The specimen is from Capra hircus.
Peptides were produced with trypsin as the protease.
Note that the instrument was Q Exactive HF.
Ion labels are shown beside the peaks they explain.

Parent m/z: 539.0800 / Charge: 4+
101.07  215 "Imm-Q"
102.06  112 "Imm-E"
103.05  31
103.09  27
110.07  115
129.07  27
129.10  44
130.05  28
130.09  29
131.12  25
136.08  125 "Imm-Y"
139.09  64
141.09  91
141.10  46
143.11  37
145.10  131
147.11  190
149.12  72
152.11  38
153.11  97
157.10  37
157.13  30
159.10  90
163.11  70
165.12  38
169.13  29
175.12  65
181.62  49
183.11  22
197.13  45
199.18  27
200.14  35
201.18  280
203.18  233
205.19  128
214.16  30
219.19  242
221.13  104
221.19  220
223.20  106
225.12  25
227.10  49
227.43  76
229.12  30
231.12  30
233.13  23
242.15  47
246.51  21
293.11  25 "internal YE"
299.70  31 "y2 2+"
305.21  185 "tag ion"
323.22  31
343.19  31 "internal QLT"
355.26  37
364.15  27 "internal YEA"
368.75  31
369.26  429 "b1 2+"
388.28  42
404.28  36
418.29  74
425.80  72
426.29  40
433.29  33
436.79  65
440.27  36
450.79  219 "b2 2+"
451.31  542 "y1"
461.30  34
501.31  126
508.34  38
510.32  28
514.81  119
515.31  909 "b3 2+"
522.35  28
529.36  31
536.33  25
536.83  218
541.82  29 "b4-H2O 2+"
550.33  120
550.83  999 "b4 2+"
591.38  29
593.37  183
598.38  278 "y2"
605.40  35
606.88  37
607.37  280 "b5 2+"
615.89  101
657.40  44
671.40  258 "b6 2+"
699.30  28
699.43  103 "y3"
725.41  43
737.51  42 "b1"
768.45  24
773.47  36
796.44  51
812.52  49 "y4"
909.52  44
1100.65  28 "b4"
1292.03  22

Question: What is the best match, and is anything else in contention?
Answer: (itraq8)-K(itraq8)YEAIQLTFK(itraq8)
Conf.: near certain, 99%
Other contenders: -

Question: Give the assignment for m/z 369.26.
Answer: m/z 369.26 is assigned as b1 2+, that is, the first residue (K), charge 2+.

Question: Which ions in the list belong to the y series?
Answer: y1, y2, y3 and y4.

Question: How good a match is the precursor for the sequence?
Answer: m/z (calc) = 539.0829; error = -5.3 ppm.

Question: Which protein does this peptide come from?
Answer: Structural maintenance of chromosomes protein (SMC3, A0A452E836), residues 1025 to 1034; the same sequence is also encoded elsewhere (other genes: 4).